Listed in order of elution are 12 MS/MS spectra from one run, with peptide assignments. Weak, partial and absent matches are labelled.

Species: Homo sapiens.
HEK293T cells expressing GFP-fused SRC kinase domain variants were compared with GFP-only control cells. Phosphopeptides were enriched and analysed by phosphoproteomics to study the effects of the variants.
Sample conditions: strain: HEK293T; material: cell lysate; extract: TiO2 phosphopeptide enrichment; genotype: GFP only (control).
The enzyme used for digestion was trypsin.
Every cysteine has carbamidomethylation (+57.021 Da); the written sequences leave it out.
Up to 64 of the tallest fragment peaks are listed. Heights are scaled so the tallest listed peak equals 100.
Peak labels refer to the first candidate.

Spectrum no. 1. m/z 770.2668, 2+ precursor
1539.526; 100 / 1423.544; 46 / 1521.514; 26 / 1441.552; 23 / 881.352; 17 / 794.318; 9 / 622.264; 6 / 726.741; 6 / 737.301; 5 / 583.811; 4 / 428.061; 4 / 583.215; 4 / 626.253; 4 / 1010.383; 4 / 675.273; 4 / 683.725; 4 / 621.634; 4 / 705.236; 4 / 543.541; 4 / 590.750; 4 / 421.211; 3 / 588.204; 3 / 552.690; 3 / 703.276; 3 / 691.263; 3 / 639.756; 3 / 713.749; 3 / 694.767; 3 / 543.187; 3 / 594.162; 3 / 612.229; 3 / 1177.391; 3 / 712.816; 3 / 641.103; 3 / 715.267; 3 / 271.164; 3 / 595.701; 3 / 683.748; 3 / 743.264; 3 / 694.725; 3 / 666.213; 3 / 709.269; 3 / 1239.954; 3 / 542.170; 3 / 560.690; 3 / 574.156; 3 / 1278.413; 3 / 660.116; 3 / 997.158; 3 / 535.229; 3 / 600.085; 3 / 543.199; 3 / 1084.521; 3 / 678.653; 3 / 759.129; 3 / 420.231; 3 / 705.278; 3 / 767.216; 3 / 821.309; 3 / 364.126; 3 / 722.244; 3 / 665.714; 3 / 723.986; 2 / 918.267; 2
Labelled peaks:
535.23 y4
622.26 y5
737.30 y6
794.32 y7
881.35 y8
1010.38 y9
1177.39 y10
1278.41 y11
726.74 y13++
918.27 b9
705.28 b8-H3PO4
1539.53 precursor
Likeliest peptide: SSSTS[Phospho]ESGDSDNMR
Estimated confidence: 0.75
Could also be: SSST[Phospho]SESGDSDNMR (prob. 0.05)
Localization is not certain.

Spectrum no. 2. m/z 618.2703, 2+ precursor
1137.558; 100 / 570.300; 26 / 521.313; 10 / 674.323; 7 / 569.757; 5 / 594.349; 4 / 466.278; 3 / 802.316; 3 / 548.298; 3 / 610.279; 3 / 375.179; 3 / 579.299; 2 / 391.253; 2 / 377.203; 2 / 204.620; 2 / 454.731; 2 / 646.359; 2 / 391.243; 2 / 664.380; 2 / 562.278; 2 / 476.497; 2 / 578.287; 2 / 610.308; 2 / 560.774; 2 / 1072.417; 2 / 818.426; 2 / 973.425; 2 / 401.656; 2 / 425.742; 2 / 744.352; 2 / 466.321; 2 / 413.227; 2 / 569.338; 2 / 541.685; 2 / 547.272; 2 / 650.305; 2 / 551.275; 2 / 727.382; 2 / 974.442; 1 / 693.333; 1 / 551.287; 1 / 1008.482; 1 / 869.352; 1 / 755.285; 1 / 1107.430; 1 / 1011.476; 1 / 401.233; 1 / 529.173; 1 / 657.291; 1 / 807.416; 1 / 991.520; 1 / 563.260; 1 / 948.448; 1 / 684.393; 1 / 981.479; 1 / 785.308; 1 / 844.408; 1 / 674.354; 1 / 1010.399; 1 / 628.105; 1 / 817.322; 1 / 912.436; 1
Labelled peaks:
377.20 y3
563.26 y5
650.31 y6
802.32 b6
401.66 b6++
401.23 b3-H2O
1072.42 b9-NH3
391.24 a3
Likeliest peptide: RYVS[Phospho]SEGTEK
Estimated confidence: 0.50
Could also be: RY[Phospho]VSSEGTEK (prob. 0.35); RYVSS[Phospho]EGTEK (prob. 0.05)
Localization is not certain.

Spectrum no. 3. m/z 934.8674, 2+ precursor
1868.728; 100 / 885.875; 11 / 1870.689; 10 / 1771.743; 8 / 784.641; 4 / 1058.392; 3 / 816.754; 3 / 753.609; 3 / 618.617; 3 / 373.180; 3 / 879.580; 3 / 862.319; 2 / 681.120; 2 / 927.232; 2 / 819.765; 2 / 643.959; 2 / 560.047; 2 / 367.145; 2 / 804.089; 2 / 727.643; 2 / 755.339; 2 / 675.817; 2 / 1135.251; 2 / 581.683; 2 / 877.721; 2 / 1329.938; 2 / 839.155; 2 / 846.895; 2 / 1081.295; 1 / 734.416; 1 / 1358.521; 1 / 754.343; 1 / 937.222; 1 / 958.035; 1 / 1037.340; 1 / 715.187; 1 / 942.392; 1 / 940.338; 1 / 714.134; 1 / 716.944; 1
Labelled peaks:
1358.52 y11
367.15 b3
940.34 b9
862.32 y15-NH3++
1037.34 b10-H2O
885.88 precursor-H3PO4++
1868.73 precursor
Likeliest peptide: KAS[Phospho]GSENEGDY[Phospho]NPGRK
Estimated confidence: 0.35
Could also be: KASGS[Phospho]ENEGDY[Phospho]NPGRK (prob. 0.20)
Localization is not certain.

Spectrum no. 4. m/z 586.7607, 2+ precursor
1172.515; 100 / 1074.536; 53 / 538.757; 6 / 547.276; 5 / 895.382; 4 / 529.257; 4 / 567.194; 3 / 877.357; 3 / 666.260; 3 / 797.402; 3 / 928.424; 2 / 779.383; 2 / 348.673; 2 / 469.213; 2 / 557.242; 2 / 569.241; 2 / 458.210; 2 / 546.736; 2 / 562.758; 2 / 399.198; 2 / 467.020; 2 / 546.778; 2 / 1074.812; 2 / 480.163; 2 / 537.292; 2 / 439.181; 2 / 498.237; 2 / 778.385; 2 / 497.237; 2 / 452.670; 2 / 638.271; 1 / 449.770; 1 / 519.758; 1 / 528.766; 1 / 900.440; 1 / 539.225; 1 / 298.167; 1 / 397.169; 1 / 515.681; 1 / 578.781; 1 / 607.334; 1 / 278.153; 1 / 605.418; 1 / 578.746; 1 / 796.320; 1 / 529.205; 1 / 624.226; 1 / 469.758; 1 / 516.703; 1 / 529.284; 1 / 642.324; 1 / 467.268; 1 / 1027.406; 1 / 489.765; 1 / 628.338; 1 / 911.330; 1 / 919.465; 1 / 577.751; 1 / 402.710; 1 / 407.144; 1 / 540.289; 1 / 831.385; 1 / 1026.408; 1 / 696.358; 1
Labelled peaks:
278.15 y2
778.39 y7
567.19 b5
666.26 b6
1026.41 b9
469.21 b5-H3PO4
348.67 b7-H3PO4++
877.36 b8-H2O
399.20 b8-H3PO4++
439.18 b8-H2O++
928.42 b9-H3PO4
638.27 a6
577.75 precursor-H2O++
1172.52 precursor
1027.41 b9 isotope
Likeliest peptide: RAS[Phospho]GDVQTMK
Estimated confidence: 0.90
Could also be: none found

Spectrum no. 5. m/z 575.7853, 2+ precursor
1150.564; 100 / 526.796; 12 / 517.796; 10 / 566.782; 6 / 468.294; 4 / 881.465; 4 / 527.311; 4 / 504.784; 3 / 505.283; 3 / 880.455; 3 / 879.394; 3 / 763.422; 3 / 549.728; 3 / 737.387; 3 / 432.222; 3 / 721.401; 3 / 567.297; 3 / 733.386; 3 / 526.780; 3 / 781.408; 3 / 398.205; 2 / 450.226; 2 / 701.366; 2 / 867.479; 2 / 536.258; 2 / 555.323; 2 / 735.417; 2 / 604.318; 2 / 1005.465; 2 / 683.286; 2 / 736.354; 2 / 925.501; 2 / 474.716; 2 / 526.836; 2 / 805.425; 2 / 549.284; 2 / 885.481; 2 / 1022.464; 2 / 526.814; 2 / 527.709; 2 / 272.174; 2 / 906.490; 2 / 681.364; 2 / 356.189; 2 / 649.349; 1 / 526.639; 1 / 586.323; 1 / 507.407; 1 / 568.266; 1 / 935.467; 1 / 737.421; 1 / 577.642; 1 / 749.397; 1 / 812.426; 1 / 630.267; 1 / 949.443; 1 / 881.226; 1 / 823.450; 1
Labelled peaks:
272.17 y2
468.29 y4
555.32 y5
1022.46 y9
683.29 b6
879.39 b8
867.48 y8-H3PO4
474.72 y8-NH3++
398.21 b4-NH3
781.41 b8-H3PO4
526.80 precursor-H3PO4++
566.78 precursor-H2O++
1150.56 precursor
Likeliest peptide: KGTQT[Phospho]SPVPR
Estimated confidence: 0.55
Could also be: KGT[Phospho]QTSPVPR (prob. 0.25); KGTQTS[Phospho]PVPR (prob. 0.15)
Localization is not certain.

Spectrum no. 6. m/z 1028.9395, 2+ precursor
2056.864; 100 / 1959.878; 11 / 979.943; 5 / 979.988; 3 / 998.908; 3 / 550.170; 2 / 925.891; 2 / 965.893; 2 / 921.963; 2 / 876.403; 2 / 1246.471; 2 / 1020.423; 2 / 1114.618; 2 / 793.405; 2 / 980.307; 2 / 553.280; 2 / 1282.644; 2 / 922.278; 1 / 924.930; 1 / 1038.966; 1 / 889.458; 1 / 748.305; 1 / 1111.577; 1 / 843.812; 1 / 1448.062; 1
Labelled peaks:
553.28 y5
889.46 y9
1114.62 y11
550.17 b5
979.94 precursor-H3PO4++
1020.42 precursor-NH3++
2056.86 precursor
Likeliest peptide: HASSS[Phospho]PES[Phospho]PKPAPAPGSHR
Estimated confidence: 0.30
Could also be: HAS[Phospho]SSPES[Phospho]PKPAPAPGSHR (prob. 0.15); HASS[Phospho]SPES[Phospho]PKPAPAPGSHR (prob. 0.10)
Localization is not certain.

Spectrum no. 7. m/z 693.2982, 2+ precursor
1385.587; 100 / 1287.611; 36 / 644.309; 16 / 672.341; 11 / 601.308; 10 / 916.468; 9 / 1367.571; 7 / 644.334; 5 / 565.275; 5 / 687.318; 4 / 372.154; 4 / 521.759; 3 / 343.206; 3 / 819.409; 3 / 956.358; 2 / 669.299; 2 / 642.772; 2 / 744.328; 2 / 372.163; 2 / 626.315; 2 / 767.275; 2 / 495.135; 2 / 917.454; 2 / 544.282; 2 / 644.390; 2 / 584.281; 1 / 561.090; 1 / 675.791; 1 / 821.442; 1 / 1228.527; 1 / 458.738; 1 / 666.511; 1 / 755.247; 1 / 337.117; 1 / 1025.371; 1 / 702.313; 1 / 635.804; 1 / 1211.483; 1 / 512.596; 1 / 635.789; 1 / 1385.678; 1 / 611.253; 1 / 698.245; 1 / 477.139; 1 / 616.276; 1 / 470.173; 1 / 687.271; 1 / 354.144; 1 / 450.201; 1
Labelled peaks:
343.21 y3
544.28 y5
601.31 y6
672.34 y7
819.41 y8
916.47 y9
458.74 y9++
642.77 y13++
956.36 b10
1211.48 b13
584.28 y6-NH3
521.76 y11-H3PO4++
565.28 y12-H3PO4++
372.15 b5-H3PO4
616.28 b7-H3PO4
687.32 b8-H3PO4
767.28 b8-H2O
744.33 b9-H3PO4
1025.37 b11-H2O
644.31 precursor-H3PO4++
1385.59 precursor
Likeliest peptide: TGSGS[Phospho]PFAGNSPAR
Estimated confidence: 0.98
Could also be: none found

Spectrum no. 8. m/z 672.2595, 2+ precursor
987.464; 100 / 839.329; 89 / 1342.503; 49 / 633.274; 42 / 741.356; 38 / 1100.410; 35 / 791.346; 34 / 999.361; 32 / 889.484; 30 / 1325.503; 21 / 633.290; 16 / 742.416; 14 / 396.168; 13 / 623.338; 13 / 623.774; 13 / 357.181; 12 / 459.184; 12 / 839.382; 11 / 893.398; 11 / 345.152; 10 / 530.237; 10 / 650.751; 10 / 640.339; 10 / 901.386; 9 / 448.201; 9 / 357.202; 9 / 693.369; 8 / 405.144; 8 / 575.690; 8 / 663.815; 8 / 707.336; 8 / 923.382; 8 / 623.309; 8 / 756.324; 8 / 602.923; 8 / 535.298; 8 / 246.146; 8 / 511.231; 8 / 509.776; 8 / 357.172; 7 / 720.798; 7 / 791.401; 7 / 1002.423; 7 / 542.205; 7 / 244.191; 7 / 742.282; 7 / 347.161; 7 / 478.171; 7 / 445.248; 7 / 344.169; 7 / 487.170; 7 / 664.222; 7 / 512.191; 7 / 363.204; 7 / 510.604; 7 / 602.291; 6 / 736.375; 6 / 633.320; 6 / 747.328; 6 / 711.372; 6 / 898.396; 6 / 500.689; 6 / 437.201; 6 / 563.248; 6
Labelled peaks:
363.20 y3
742.28 y6
839.33 y7
999.36 y8
1100.41 y9
345.15 b3
741.36 y7-H3PO4
901.39 y8-H3PO4
1002.42 y9-H3PO4
542.21 y9-NH3++
487.17 b4-H2O
Likeliest peptide: GWTCPS[Phospho]PDSTR
Estimated confidence: 0.85
Could also be: GWTCPSPDS[Phospho]TR (prob. 0.10)
Localization is not certain.

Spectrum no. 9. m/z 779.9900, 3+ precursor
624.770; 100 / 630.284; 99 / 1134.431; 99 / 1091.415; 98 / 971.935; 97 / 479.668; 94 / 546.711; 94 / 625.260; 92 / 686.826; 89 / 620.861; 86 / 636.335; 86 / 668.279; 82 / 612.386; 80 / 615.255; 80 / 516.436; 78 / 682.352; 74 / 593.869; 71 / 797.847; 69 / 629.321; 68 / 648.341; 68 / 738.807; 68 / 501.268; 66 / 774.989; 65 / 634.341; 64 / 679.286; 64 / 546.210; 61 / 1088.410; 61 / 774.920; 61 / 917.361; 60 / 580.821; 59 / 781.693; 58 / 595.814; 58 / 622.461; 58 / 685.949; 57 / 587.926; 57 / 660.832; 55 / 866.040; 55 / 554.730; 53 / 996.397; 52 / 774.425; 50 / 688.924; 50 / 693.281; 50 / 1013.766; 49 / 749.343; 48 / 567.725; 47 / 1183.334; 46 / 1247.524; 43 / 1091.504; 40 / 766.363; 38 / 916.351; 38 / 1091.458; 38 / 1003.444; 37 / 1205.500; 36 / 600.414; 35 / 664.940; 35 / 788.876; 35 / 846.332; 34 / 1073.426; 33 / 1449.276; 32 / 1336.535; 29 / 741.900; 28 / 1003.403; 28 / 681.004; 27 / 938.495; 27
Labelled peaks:
846.33 y8
917.36 y9
1091.42 y11
546.21 y11++
668.28 y13++
916.35 b8
1003.40 b9
1134.43 b10
567.73 b10++
1247.52 b11
1073.43 y11-H2O
615.26 b11-H2O++
Likeliest peptide: RDDIEDGDSMISSATS[Phospho]DTGSAK
Estimated confidence: 0.50
Could also be: RDDIEDGDSMISSAT[Phospho]SDTGSAK (prob. 0.15); RDDIEDGDSMISSATSDT[Phospho]GSAK (prob. 0.10); RDDIEDGDSMISSATSDTGS[Phospho]AK (prob. 0.05)
Localization is not certain.

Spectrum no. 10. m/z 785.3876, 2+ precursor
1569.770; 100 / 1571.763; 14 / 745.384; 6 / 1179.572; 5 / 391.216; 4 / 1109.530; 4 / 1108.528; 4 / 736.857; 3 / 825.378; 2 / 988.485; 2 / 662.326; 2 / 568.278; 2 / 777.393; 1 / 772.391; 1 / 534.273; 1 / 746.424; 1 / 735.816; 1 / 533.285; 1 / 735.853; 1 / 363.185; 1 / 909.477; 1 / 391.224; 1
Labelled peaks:
533.29 y5
662.33 y6
777.39 b7
1108.53 b10
1569.77 precursor
1109.53 b10 isotope
Likeliest peptide: T[Phospho]PSLKGLMEAISDK
Estimated confidence: 0.50
Could also be: TPS[Phospho]LKGLMEAISDK (prob. 0.40)
Localization is not certain.

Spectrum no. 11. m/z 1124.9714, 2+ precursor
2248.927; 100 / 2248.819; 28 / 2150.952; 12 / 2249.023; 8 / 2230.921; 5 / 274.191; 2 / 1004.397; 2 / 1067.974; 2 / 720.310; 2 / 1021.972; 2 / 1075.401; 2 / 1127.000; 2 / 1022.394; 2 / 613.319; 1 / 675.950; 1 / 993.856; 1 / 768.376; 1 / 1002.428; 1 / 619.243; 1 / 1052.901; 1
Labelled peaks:
274.19 y2
720.31 y6
1075.40 y9
1004.40 y18++
613.32 b5
2248.93 precursor
Likeliest peptide: LQELESCSGLGS[Phospho]TSDDTDVR
Estimated confidence: 0.35
Could also be: LQELESCSGLGSTS[Phospho]DDTDVR (prob. 0.35); LQELESCSGLGST[Phospho]SDDTDVR (prob. 0.15)
Localization is not certain.

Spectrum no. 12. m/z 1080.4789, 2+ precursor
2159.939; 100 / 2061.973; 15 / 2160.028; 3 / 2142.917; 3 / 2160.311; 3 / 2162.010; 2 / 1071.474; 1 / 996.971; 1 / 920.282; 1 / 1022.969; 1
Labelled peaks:
996.97 y17++
1071.47 precursor-H2O++
2159.94 precursor
Likeliest peptide: S[Phospho]QVAELNDDDKDDEIVFK
Estimated confidence: 0.60
Could also be: none found